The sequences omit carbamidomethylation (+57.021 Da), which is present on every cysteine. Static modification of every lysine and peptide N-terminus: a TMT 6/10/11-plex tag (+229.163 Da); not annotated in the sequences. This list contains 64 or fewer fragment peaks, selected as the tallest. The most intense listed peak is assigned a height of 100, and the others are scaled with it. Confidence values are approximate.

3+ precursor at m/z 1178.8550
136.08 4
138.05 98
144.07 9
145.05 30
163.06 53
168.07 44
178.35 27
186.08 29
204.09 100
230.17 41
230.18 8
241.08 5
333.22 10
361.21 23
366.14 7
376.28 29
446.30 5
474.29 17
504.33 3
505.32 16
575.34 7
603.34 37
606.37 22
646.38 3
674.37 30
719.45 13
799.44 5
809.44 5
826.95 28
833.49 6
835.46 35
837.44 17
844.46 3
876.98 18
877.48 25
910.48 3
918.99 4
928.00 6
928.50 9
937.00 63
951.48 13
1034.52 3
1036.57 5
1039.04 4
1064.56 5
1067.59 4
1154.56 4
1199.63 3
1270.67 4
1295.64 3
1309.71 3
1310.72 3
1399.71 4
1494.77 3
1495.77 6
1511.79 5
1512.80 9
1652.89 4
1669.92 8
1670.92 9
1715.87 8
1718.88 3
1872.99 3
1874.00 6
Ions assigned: {"376.28": "y1", "505.32": "y2", "606.37": "y3", "719.45": "y4", "833.49": "y5", "1067.59": "y7", "1309.71": "y9", "361.21": "b1", "474.29": "b2", "603.34": "b3", "674.37": "b4", "837.44": "b5", "951.48": "b6", "1064.56": "b7", "333.22": "a1", "446.30": "a2", "575.34": "a3", "646.38": "a4", "809.44": "a5", "1036.57": "a7", "138.05": "HexNAc fragment oxonium", "144.07": "HexNAc fragment oxonium", "168.07": "HexNAc-2H2O oxonium", "186.08": "HexNAc-H2O oxonium", "204.09": "HexNAc oxonium", "366.14": "HexHexNAc oxonium", "835.46": "Y0 2+", "937.00": "Y1 2+", "1669.92": "Y0", "1872.99": "Y1", "136.08": "immonium Y", "230.17": "intact tag", "1310.72": "y9 isotope", "1670.92": "Y0 isotope", "1874.00": "Y1 isotope"}
Sequence: MLEAYN(+1864.63)LTEK
Confidence in the match: 90%
Alternatives: n/a
Mods: an N-glycan of composition HexNAc2Hex9 on N6; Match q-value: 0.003; Neutral mass: 3533.543 Da; Order not shown by the fragments: none

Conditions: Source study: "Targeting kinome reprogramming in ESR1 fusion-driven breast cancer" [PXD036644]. Species in the dataset: Homo sapiens and Mus musculus. Digestion enzyme: trypsin. Data were collected with HCD fragmentation on LTQ Orbitrap.